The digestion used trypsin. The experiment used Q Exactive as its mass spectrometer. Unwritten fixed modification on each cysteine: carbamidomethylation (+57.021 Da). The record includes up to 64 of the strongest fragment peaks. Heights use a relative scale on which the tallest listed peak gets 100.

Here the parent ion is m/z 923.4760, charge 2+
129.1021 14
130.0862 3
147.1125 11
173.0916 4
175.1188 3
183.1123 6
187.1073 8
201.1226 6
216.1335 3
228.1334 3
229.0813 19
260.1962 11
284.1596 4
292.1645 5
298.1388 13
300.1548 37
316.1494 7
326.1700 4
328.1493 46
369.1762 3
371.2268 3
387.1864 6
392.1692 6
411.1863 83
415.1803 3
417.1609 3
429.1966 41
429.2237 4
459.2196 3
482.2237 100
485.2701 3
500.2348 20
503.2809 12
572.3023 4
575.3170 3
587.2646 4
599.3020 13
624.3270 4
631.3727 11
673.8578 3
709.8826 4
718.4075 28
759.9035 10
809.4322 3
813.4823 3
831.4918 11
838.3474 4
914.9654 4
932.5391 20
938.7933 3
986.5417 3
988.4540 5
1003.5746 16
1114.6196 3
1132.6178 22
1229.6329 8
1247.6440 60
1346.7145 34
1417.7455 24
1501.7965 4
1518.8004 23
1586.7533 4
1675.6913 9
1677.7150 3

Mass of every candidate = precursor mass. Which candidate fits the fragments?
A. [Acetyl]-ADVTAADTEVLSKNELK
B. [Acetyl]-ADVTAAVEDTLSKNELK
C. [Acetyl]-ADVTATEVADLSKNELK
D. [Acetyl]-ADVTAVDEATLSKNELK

Answer: D, [Acetyl]-ADVTAVDEATLSKNELK. Matched fragment ions of the b and y series: 17 for A, 18 for B, 17 for C and 23 for D.

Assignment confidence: near certain, 99%
Fragment annotation:
y1-H2O: 129.1021
y1-NH3: 130.0862
y1: 147.1125
int. TA: 173.0916
int. VT-H2O: 183.1123
int. VT: 201.1226
int. SK: 216.1335
b2: 229.0813
y2: 260.1962
int. DVT-H2O: 298.1388
a3: 300.1548
int. DVT: 316.1494
b3: 328.1493
y3-H2O: 371.2268
int. DVTA: 387.1864
b4-H2O: 411.1863
int. AVDE: 415.1803
int. DEAT: 417.1609
b4: 429.1966
int. SKNE: 459.2196
b5-H2O: 482.2237
y4-H2O: 485.2701
b5: 500.2348
y4: 503.2809
b6: 599.3020
y11^2: 624.3270
y5: 631.3727
y12^2: 673.8578
y6: 718.4075
y14^2: 759.9035
y15^2: 809.4322
y7-H2O: 813.4823
y7: 831.4918
precursor-NH3^2: 914.9654
y8: 932.5391
y9-NH3: 986.5417
y9: 1003.5746
y10: 1132.6178
y11-H2O: 1229.6329
y11: 1247.6440
y12: 1346.7145
y13: 1417.7455
y14: 1518.8004
b15: 1586.7533